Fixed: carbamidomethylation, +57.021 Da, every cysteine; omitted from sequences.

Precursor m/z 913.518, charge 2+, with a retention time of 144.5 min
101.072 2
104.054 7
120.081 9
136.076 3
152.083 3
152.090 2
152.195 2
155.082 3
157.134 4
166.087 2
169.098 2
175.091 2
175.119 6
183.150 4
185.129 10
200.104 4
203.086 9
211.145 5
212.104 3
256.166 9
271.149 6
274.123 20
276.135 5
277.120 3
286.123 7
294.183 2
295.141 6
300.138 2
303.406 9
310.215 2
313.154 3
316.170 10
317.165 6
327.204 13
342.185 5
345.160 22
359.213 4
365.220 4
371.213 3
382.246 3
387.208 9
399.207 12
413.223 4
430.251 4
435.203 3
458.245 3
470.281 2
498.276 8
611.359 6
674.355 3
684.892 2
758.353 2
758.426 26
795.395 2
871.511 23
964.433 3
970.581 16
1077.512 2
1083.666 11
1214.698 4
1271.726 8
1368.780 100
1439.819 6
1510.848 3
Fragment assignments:
ion	m/z
immonium M	104.05
internal PG	155.08
a2	157.13
internal AP	169.10
internal AM-CO	175.09
y1	175.12
internal LP-CO	183.15
b2	185.13
internal AM	203.09
internal LP	211.15
internal AMA	274.12
internal PGM	286.12
internal VLP	310.22
b3	316.17
internal AMAA	345.16
a4	359.21
b4	387.21
internal PGML	399.21
a5	430.25
y3	435.20
b5	458.25
internal PGMLV	498.28
internal PGMLVL	611.36
y12²⁺	684.89
y6	758.43
y7	871.51
y8	970.58
y9	1083.67
y10	1214.70
y11	1271.73
y12	1368.78
y13	1439.82
y14	1510.85
Peptide call: IAMAAPGMLVLPLIMER
How sure: strong
Elemental formula: C82H144N20O20S3; Calculated monoisotopic mass: 1825.0028 Da; Backbone bonds with an ion: 12 of 16; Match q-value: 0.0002; Taxon: Drosophila melanogaster; Measured neutral mass: 1825.021 Da; Order taken from the database: I1-A2, P12-I14, M15-E16

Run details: Sampled organism(s): Drosophila melanogaster. Larvae grown on holidic food with light or isotope-labelled serine; total larval proteins reduced, alkylated, trypsin-digested, desalted on C18; LC-MS/MS on Q Exactive HF. Digestion protease: trypsin. The method of fragmentation was HCD.